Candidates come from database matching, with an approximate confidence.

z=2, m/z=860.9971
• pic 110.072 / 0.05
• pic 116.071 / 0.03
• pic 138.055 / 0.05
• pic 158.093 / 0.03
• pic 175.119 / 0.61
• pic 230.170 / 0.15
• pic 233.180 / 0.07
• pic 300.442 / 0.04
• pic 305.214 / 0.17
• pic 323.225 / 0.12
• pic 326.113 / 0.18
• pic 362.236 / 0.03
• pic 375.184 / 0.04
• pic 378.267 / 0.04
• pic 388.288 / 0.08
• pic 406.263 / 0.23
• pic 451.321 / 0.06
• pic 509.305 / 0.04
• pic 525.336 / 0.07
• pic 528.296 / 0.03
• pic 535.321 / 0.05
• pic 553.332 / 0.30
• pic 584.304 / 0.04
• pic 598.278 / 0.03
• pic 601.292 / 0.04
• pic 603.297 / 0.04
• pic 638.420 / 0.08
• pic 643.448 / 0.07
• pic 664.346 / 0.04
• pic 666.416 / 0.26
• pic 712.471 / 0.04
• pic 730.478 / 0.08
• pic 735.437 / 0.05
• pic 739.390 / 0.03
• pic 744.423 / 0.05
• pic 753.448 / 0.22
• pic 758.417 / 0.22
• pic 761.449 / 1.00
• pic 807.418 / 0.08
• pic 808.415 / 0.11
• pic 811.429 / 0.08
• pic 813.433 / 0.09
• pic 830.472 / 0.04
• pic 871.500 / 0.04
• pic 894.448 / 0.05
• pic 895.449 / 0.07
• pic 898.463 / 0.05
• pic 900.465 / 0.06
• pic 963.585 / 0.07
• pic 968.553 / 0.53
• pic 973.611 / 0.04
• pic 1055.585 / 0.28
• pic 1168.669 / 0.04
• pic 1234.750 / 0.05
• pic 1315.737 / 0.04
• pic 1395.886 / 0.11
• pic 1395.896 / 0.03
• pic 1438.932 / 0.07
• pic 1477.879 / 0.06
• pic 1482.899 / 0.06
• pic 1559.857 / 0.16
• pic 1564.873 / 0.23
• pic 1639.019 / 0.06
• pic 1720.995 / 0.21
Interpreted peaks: 175.119 = y1 | 968.553 = y5 | 553.332 = b2 | 1055.585 = y6 | 666.416 = b3 | 406.263 = b1 | 753.448 = b4 | 758.417 = y3 | 1720.995 = precursor | 326.113 = y2 | 305.214 = cleaved tag | 1395.886 = b7 | 638.420 = a3 | 730.478 = internal SPIK(+304.21) | 643.448 = internal PIK(+304.21) | 963.585 = b6 | 525.336 = a2 | 735.437 = b4-H2O | 535.321 = b2-H2O | 1168.669 = y7 | 584.304 = internal K(+304.21)C(+47.98) | 871.500 = y4 | 378.267 = a1 | 1315.737 = y8 | 158.093 = y1-NH3 | 528.296 = y6 2+
Leading candidate: (+304.21)-TFISPIK(+304.21)C(+47.98)R - 0.90
Elemental formula: C64[13C]14H131N15[15N]4O21S
Monoisotopic mass: 1719.9839 Da
Mass error: -2.5 ppm
From protein: Complement C3 (C3, P01024)
Taxon: Homo sapiens
Order not fixed by the main ion series: none

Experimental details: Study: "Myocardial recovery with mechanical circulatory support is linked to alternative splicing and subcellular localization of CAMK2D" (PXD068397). The sample analysed here came from Homo sapiens. The peptides result from digestion with trypsin. The data come from Q Exactive HF-X. Fragments with a clear isotope pattern were recalculated as singly charged ions.